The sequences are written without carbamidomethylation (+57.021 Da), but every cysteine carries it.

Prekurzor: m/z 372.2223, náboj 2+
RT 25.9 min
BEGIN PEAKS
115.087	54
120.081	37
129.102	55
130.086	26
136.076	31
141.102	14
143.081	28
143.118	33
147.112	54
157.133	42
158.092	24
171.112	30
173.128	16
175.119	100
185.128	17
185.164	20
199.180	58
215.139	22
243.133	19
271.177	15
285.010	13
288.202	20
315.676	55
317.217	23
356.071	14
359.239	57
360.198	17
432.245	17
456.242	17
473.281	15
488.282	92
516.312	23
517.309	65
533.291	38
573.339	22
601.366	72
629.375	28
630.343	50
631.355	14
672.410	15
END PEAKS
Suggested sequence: AAIQ[+0.9840]ALR
Probability: 30%
Also possible: AALQ[+0.9840]AIR (prob. 30%); AALQ[+0.9840]ALR (prob. 30%); AAELALR (prob. 5%)
Identified fragments for the first candidate:
BEGIN PEAKS
115.087	54 = a2
120.081	37 = unknown
129.102	55 = unknown
130.086	26 = unknown
136.076	31 = unknown
141.102	14 = unknown
143.081	28 = b2
143.118	33 = unknown
147.112	54 = unknown
157.133	42 = unknown
158.092	24 = y1-NH3
171.112	30 = unknown
173.128	16 = unknown
175.119	100 = y1
185.128	17 = unknown
185.164	20 = unknown
199.180	58 = unknown
215.139	22 = unknown
243.133	19 = unknown
271.177	15 = y2-NH3
285.010	13 = unknown
288.202	20 = y2
315.676	55 = unknown
317.217	23 = unknown
356.071	14 = unknown
359.239	57 = y3
360.198	17 = unknown
432.245	17 = unknown
456.242	17 = b5
473.281	15 = unknown
488.282	92 = y4
516.312	23 = unknown
517.309	65 = unknown
533.291	38 = unknown
573.339	22 = unknown
601.366	72 = y5
629.375	28 = unknown
630.343	50 = unknown
631.355	14 = unknown
672.410	15 = unknown
END PEAKS

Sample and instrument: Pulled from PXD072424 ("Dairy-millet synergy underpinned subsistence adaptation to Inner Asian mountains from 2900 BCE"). The sample is from Homo sapiens. The sample was digested using trypsin. The peptides were measured on Q Exactive HF.